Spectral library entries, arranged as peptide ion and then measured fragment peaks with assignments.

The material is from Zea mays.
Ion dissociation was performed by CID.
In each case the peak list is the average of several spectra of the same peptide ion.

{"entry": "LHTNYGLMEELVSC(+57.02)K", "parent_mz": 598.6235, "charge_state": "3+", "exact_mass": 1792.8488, "ms2": [[307.14, 143, "y2"], [394.17, 484, "y3"], [466.23, 168, "b4"], [493.24, 558, "y4"], [606.32, 574, "y5"], [629.29, 130, "b5"], [668.31, 133, "b6-18"], [669.29, 95, "b6-17"], [686.31, 734, "b6"], [717.35, 117, "y6-18"], [735.36, 665, "y6"], [771.40, 222, "a7"], [781.39, 146, "b7-18"], [782.38, 141, "b7-17"], [785.84, 609], [799.40, 999, "b7"], [842.38, 239], [846.39, 175, "y7-18"], [864.40, 699, "y7"], [930.44, 257, "b8"], [995.44, 278, "y8"], [1059.48, 135, "b9"], [1188.52, 121, "b10"]]}
Certainty: near certain, 99%

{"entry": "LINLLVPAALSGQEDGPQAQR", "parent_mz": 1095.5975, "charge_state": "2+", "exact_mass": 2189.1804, "ms2": [[440.29, 74, "NLLV internal"], [454.30, 426, "b4"], [508.34, 49], [525.37, 85], [536.33, 60], [539.38, 46, "a5"], [551.35, 76], [552.40, 64], [553.36, 419], [554.35, 114], [567.38, 475, "b5"], [638.45, 129, "a6"], [649.42, 184, "b6-17"], [656.33, 129, "y6"], [666.44, 999, "b6"], [762.86, 155, "y15^2"], [763.49, 46, "b7"], [771.37, 27, "y7"], [812.40, 70, "y16^2"], [813.39, 30], [834.53, 87, "b8"], [901.41, 37], [905.57, 53, "b9"], [1019.66, 50], [1028.46, 26, "y9"], [1085.48, 60, "y10"], [1087.50, 12], [1097.52, 254], [1172.53, 66, "y11"], [1356.64, 29, "y13"], [1524.72, 267, "y15"]]}
Certainty: near certain, 99%